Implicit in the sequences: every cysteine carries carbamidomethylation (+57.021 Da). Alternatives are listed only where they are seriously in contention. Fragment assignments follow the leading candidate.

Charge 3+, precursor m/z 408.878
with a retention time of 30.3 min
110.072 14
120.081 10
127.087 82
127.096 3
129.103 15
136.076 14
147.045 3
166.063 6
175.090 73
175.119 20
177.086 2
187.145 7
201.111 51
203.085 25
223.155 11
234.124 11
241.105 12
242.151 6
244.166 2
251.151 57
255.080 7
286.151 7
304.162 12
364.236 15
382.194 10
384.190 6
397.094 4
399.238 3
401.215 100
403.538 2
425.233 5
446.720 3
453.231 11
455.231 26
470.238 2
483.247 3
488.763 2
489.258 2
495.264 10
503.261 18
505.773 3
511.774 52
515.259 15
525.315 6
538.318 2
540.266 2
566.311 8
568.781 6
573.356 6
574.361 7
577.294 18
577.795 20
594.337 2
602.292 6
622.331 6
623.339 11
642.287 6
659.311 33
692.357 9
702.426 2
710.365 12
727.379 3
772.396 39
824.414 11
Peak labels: 110.072 immonium H; 175.090 a2; 175.119 y1; 201.111 y3++; 203.085 b2; 223.155 int. LH-CO; 251.151 int. LH; 286.151 y2-H2O; 304.162 y2; 364.236 int. LHI; 382.194 int. MLH; 384.190 y3-NH3; 401.215 y3; 425.233 a4; 446.720 y8-NH3++; 453.231 b4; 455.231 y8++; 503.261 y9-NH3++; 511.774 y9++; 515.259 y4; 538.318 a5; 566.311 b5; 568.781 y10-NH3++; 577.294 y10++; 577.795 y10++ 13C; 602.292 y5; 623.339 b6; 642.287 y6-NH3; 659.311 y6; 692.357 b7-H2O; 710.365 b7; 772.396 y7; 824.414 b8
Ranked matches:
1) AMLHIGSNPER | very strong, 99%
Modifications: none; Matched intensity: 75%; Cleavages seen: 10 of 10; Protein match: Transcription factor EB (TFEB, P19484); Taxon: Homo sapiens; Neutral mass: 1223.612 Da; Residues the ladder does not order: none

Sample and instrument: Sample species: Homo sapiens. Fragmentation mode: HCD.